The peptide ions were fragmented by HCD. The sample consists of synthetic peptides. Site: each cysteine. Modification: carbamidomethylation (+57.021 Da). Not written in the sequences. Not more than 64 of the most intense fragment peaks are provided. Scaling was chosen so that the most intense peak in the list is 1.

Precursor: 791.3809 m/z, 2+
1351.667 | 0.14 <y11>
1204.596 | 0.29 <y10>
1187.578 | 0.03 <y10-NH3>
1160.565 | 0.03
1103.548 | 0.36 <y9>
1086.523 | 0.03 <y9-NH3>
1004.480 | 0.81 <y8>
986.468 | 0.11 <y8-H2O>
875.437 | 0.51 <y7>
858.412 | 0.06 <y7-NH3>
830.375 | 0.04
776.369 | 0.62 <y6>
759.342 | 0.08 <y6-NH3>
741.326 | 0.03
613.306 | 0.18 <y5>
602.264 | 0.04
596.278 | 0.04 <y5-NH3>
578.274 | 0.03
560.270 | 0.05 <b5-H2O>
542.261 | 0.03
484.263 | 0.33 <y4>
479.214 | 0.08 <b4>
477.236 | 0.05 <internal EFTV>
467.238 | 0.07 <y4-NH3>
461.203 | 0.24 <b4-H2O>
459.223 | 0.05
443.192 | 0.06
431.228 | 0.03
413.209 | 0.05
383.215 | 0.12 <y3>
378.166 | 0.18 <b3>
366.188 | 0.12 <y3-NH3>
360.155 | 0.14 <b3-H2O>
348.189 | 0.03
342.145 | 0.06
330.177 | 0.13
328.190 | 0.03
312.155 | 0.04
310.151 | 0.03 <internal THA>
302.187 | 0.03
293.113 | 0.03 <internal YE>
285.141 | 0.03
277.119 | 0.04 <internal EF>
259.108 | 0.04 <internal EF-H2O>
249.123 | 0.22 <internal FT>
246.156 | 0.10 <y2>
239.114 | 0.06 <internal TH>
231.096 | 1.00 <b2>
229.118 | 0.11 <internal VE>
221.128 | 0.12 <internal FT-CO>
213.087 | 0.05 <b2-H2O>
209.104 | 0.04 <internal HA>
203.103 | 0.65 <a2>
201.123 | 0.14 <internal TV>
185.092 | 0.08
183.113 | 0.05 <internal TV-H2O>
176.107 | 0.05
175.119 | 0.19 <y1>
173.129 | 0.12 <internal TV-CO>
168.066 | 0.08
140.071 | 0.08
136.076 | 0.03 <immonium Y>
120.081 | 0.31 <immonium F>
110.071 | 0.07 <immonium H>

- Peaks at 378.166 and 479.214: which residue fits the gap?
  The residue mass of threonine (T) is 101.048, which matches the gap of 101.048.

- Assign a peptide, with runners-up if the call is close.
  TEFTVEVYETHAR
ID confidence: almost certain, 99%

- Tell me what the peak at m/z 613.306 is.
  The peak at m/z 613.306 is y5: the last 5 residues (ETHAR), charge 1+.

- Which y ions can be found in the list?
  y1, y2, y3, y4, y5, y6, y7, y8, y9, y10 and y11.

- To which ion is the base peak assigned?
  Peak at m/z 231.096, assigned b2: the first 2 residues (TE), charge 1+.

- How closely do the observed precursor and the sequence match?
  +0.1 ppm, based on a calculated m/z of 791.3808.